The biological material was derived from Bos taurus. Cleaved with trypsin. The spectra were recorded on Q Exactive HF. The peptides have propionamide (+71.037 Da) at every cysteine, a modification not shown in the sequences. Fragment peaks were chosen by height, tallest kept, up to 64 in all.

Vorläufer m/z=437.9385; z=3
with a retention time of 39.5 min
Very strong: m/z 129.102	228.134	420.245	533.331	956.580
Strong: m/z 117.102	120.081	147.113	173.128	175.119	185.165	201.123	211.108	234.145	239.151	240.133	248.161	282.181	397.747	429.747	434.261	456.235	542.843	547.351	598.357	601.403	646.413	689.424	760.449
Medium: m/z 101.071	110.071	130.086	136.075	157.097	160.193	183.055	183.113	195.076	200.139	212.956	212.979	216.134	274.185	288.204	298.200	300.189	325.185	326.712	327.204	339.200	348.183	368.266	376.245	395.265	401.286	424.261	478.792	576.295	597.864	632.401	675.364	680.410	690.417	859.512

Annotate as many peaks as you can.
y1 147.113
y2 234.145
y4 420.245
y5 533.331
y6 632.401
y7 689.424
y10 956.580
y10++ 478.792
y11++ 542.843
b2 228.134
b7 680.410
y1-H2O 129.102
y1-NH3 130.086
y2-H2O 216.134
y12-H2O++ 597.864
y12-NH3++ 598.357
b2-NH3 211.108
b3-NH3 339.200
a2 200.139
internal PGIG 325.185
internal GIGV 327.204
imm Q 101.071

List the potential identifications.
VQKPGIGVISVSK
How sure: very high
Not ruled out: none

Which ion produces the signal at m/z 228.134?
The ion b2 gives the peak at m/z 228.134; it corresponds to the first 2 residues (VQ), charge 1+.

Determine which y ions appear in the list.
y1, y2, y4, y5, y6, y7, y10 and y11.

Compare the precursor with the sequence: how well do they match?
Theoretical m/z 437.9380; mass error +1.1 ppm.